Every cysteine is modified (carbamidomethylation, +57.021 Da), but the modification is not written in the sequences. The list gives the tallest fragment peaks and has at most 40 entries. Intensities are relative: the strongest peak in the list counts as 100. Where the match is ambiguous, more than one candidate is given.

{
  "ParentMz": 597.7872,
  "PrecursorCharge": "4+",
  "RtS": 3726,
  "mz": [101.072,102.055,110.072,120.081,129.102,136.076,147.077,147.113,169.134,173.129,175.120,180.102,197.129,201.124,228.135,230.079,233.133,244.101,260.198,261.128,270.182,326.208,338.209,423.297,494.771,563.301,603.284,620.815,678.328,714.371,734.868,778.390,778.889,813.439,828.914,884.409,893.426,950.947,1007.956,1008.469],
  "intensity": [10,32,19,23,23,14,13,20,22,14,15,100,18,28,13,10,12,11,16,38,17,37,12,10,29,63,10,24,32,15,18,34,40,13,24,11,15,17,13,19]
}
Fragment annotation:
- y1 +R, 175.120
- y8^2+, 494.771
- y9^2+ +H, 563.301
- y10^2+ +D, 620.815
- y11^2+ +D, 678.328
- y12^2+ +L, 734.868
- y13^2+ +S, 778.390
- y14^2+ +T, 828.914
- y15^2+ +E, 893.426
- y16^2+ +D, 950.947
- b2 +LM[Oxidation], 261.128
- b5 +IND, 603.284
- b2-CH4SO, 197.129
- a2, 233.133
- internal SL-CO, 173.129
- internal SL, 201.124
- internal IN, 228.135
- internal ND, 230.079
- Imm-Q, 101.072
- Imm-E, 102.055
- Imm-H, 110.072
- Imm-F, 120.081
- y13^2+ iso1, 778.889
Top candidate: LM[Oxidation]INDETSLDDHPRDQVFAR
Reliability: very high, 99%
PTMs: oxidation on M2
Elemental formula: C100H158N30O36S
Calculated mass: 2387.1176 Da
Precursor mass error: +0.9 ppm
Share of listed intensity explained: 59%
Bond coverage: 11 of 19
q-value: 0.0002
Precursor neutral mass: 2387.120 Da
Stretches of unproven order: L1-M2, I3-N4, P13-A19

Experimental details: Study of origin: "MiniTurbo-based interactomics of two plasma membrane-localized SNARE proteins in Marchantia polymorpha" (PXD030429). This sample is of Marchantia polymorpha origin. Streptavidin or Myc-Trap pulldown, on-bead trypsin digestion, stage-tip desalting; nanoLC C18 (EASY-nLC) coupled to Q Exactive (Plus), DDA Top10/Top15 HCD. Digested with trypsin. For these measurements the instrument was Q Exactive and fragmentation was done by HCD.